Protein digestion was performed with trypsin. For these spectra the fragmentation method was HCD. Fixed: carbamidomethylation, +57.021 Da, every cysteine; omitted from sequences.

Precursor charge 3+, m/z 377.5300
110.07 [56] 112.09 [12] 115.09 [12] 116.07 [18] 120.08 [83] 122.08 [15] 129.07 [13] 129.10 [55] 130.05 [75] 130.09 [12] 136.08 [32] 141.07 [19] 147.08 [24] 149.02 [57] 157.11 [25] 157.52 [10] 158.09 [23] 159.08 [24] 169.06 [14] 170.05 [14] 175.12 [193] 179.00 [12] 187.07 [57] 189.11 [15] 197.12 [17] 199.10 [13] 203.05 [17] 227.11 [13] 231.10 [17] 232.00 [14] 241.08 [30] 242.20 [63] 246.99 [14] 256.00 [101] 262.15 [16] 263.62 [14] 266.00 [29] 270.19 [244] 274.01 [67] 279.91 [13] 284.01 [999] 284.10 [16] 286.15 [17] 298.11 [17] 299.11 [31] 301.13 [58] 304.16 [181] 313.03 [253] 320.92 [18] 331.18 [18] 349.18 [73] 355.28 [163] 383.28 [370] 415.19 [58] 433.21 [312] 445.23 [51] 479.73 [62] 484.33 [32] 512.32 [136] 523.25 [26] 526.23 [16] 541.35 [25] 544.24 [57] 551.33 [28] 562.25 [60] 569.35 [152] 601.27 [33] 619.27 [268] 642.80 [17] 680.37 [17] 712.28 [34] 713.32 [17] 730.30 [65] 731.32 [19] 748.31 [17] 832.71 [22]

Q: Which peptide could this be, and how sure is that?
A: RLLEGEEQ(+0.98)R, probability 0.90

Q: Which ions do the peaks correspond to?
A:
- 175.12: y_1
- 304.16: y_2
- 433.21: y_3
- 562.25: y_4
- 619.27: y_5
- 748.31: y_6
- 270.19: b_2
- 383.28: b_3
- 512.32: b_4
- 569.35: b_5
- 157.11: y_1-H2O
- 158.09: y_1-NH3
- 286.15: y_2-H2O
- 415.19: y_3-H2O
- 544.24: y_4-H2O
- 601.27: y_5-H2O
- 301.13: y_5-H2O^2
- 730.30: y_6-H2O
- 551.33: b_5-H2O
- 680.37: b_6-H2O
- 242.20: a_2
- 355.28: a_3
- 484.33: a_4
- 159.08: internal EG-CO
- 169.06: internal EG-H2O
- 187.07: internal EG
- 112.09: immonium R-NH3